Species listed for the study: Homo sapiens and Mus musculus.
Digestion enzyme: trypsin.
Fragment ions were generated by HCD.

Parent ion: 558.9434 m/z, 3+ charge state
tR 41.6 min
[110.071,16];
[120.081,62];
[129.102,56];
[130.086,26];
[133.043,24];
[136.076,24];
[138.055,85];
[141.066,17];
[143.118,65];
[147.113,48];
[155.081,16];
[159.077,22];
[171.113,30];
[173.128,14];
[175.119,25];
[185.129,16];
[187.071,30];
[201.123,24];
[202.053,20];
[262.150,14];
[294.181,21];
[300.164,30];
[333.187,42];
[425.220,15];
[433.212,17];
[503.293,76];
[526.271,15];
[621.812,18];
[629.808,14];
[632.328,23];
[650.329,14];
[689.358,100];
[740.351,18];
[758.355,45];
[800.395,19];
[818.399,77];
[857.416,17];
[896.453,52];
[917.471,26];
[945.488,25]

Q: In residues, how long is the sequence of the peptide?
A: The peptide is 16 residues long.

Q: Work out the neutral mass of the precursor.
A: Subtract 1.00728 from the m/z and multiply the result by 3: 1673.808 Da.

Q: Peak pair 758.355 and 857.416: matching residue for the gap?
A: Difference 99.061, in line with valine (V) (residue mass 99.068).

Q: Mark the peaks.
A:
141.066	internal AS-H2O
143.118	internal GL-CO
159.077	internal AS
171.113	internal GL
175.119	y1
185.129	b2
187.071	internal EG
262.150	y2
333.187	y3
425.220	internal PPMV
433.212	b4
503.293	y5
621.812	y12 2+
632.328	y6
689.358	y7
740.351	b7-H2O
758.355	b7
800.395	y8-H2O
818.399	y8
857.416	b8
917.471	y9

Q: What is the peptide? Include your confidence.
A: LATM[Oxidation]PPMVEGEGLASR
Match probability: 95%

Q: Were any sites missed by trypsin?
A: No missed cleavages.

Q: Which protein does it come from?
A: Ankyrin-2 (ANK2, Q01484, Homo sapiens), residues 1014 to 1029; number of other genes with the same peptide: 1.